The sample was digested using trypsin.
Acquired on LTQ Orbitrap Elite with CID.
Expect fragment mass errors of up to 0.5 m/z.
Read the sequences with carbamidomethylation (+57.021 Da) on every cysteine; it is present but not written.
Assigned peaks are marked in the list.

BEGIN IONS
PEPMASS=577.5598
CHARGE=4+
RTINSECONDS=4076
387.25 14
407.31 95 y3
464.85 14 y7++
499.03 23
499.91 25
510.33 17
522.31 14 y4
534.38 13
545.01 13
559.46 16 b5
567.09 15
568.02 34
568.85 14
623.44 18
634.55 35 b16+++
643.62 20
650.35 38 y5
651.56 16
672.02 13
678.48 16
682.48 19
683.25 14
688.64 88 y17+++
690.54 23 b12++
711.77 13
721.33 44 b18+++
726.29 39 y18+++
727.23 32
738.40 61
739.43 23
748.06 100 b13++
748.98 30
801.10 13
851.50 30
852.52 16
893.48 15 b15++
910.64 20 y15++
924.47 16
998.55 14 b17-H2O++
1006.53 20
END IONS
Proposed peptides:
#1 MLDKAVSERIVHDYKDIFK: very high
Modifications: none; Calculated mass: 2306.2093 Da; Precursor error: +0.3 ppm; Intensity explained: 51%; Cleavages seen: 10 of 18; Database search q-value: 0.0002; Protein's organism: Homo sapiens; Stretches of unproven order: D3-K4, V6-H12, I17-F18